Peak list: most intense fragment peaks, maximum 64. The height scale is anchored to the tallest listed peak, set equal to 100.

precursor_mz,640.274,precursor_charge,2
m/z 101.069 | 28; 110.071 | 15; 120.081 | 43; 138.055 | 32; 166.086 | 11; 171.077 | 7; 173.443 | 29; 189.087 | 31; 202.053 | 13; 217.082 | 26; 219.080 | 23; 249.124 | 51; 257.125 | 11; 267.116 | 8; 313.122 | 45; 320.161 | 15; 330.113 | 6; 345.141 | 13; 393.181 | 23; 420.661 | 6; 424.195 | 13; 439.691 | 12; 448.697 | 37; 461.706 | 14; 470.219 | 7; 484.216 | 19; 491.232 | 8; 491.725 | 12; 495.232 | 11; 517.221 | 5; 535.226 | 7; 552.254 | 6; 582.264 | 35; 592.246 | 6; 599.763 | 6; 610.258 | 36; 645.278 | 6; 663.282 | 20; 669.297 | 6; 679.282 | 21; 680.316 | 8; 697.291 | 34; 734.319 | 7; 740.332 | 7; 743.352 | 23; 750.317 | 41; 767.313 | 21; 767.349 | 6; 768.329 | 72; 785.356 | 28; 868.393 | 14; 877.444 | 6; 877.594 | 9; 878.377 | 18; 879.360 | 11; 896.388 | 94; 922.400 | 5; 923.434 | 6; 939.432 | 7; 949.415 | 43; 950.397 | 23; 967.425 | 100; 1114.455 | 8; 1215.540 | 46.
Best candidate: SEQQHSAQAM[+15.9949]F
How sure: 0.99
Elemental formula: C52H78N16O20S
Theoretical neutral mass: 1278.5299 Da
Bonds covered: 8 of 10
Measured neutral mass: 1278.533 Da
Stretches of unproven order: S1-E2, Q4-H5
Fragment annotation: 967.43 b9 | 896.39 b8 | 768.33 b7 | 249.12 y2-CH4SO | 313.12 y2 | 120.08 F immonium | 949.42 b9-H2O | 750.32 b7-H2O | 448.70 b8(2+) | 610.26 b5 | 582.26 a5 | 697.29 b6 | 189.09 a2 | 217.08 b2 | 950.40 b9-NH3 | 219.08 int AM[+15.9949] | 743.35 y7-CH4SO | 679.28 b6-H2O | 484.22 b9(2+) | 878.38 b8-H2O | 320.16 y3-CH4SO | 110.07 H immonium | 868.39 a8 | 345.14 b3 | 424.20 int QHSA | 439.69 b8-H2O(2+) | 257.13 int QQ | 879.36 b8-NH3 | 166.09 y1 | 1114.46 b10 | 939.43 a9 | 740.33 a7 | 669.30 a6 | 592.25 b5-H2O

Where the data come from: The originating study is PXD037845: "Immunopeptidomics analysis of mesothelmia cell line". The sample was taken from Homo sapiens. A protease was not used on the sample before the peptides were measured. Source instrument: Orbitrap Fusion.